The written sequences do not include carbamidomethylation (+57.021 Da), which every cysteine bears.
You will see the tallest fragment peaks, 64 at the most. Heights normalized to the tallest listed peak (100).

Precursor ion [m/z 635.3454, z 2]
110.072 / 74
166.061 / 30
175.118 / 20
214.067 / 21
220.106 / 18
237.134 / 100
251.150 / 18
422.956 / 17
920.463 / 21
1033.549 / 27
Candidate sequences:
* VHLTLSDSEIR, 90%
Modifications: none; Backbone bonds with an ion: 3 of 10; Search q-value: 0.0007; Observed mass: 1268.676 Da; Order taken from the database: V1-H2, T4-I10
Assigned peaks:
110.072 / 74 Imm-H
166.061 / 30 ?
175.118 / 20 y_1
214.067 / 21 ?
220.106 / 18 ?
237.134 / 100 b_2
251.150 / 18 int. HL
422.956 / 17 ?
920.463 / 21 y_8
1033.549 / 27 y_9

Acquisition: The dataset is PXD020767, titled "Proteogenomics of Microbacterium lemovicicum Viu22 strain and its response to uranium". Sample source (organism): Microbacterium sp. LEw-1055. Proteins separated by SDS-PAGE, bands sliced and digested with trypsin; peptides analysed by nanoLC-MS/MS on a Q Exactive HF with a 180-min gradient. Protein digestion was performed with trypsin. Measurements were performed with Q Exactive HF as the instrument.